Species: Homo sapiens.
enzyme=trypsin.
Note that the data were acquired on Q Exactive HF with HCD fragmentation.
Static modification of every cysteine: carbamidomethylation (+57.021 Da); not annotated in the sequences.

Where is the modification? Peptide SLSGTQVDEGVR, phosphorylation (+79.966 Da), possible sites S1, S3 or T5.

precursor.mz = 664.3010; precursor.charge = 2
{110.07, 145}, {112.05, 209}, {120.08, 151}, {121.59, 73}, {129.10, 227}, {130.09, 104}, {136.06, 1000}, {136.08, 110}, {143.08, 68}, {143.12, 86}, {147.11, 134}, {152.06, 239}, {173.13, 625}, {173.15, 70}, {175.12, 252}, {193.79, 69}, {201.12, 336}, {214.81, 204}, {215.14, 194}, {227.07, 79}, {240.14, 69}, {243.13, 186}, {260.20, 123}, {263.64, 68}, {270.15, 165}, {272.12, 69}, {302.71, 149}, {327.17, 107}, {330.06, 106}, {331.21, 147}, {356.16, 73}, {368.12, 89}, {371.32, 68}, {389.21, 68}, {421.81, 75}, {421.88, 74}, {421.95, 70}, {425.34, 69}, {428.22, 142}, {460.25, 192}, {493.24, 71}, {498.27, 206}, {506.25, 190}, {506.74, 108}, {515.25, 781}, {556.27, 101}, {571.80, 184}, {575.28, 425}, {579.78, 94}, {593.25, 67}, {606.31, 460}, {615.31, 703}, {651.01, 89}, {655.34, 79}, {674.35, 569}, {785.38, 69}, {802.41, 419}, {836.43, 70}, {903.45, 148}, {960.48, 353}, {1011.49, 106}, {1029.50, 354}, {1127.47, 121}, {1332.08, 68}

The modified site is S3, giving SLS[Phospho]GTQVDEGVR. Putting the modification on S3 matches b(2) at 201.12 and y(10) at 1127.47; putting it on S1 does not. b(3) at 368.12, y(8) at 903.45 and y(9) at 960.48 can be matched with the modification on S3, but not with it on T5.

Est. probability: 99%
Labelled peaks: 173.13 -> a(2) | 175.12 -> y(1) | 201.12 -> b(2) | 270.15 -> b(3)-H3PO4 | 327.17 -> b(4)-H3PO4 | 331.21 -> y(3) | 368.12 -> b(3) | 428.22 -> b(5)-H3PO4 | 460.25 -> y(4) | 515.25 -> y(10)-H3PO4++ | 556.27 -> b(6)-H3PO4 | 571.80 -> y(11)-H3PO4++ | 575.28 -> y(5) | 615.31 -> prec-H3PO4++ | 655.34 -> b(7)-H3PO4 | 674.35 -> y(6) | 785.38 -> y(7)-NH3 | 802.41 -> y(7) | 903.45 -> y(8) | 960.48 -> y(9) | 1029.50 -> y(10)-H3PO4 | 1127.47 -> y(10)